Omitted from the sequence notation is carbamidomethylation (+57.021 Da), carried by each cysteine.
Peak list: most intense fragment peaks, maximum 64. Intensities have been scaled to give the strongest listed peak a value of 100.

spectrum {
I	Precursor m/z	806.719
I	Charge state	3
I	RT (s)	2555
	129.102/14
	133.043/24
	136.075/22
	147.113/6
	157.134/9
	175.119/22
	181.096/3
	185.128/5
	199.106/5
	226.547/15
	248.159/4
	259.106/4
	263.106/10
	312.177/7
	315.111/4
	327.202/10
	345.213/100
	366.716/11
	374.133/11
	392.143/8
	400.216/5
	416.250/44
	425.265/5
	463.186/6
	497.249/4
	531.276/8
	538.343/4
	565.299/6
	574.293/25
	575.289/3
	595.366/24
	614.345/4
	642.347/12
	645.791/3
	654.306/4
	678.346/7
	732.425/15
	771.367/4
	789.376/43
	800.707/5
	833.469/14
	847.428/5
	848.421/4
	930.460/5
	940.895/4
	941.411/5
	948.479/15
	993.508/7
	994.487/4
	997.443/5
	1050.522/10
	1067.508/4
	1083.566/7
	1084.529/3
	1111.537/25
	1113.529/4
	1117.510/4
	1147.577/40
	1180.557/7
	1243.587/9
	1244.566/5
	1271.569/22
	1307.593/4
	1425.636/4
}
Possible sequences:
#1 ALTEREFTYCPGCTHGIIHR (confidence 0.99)
Mods: only the fixed ones
Calculated mass: 2417.1369 Da
Explained intensity: 48%
Cleavages seen: 14 of 19
Source protein: 2-oxoacid:ferredoxin oxidoreductase, beta subunit (Ferpe_0350, H9UAE8)
Protein's organism: Fervidobacterium pennivorans
Precursor neutral mass: 2417.135 Da
Specificity: one end was not made by the enzyme
Interpreted peaks: {"175.119": "y1", "312.177": "y2", "425.265": "y3", "538.343": "y4", "595.366": "y5", "732.425": "y6", "366.716": "y6 2+", "833.469": "y7", "993.508": "y8", "497.249": "y8 2+", "1050.522": "y9", "1147.577": "y10", "574.293": "y10 2+", "1307.593": "y11", "654.306": "y11 2+", "1117.510": "y18 2+", "185.128": "b2", "847.428": "b7", "948.479": "b8", "1111.537": "b9", "1271.569": "b10", "1425.636": "b12", "940.895": "b16 2+", "997.443": "b17 2+", "645.791": "y11-NH3 2+", "930.460": "b8-H2O", "157.134": "a2", "800.707": "precursor-H2O 3+", "315.111": "CPG internal", "133.043": "immonium C(cam)", "136.075": "immonium Y"}

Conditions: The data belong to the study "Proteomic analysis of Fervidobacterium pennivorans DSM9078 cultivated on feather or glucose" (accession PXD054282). Species sampled: Fervidobacterium pennivorans DSM 9078. Sample details: strain: DSM 9078; genome: CP003260. Proteolysis: trypsin. Spectrometer: Orbitrap Exploris 480.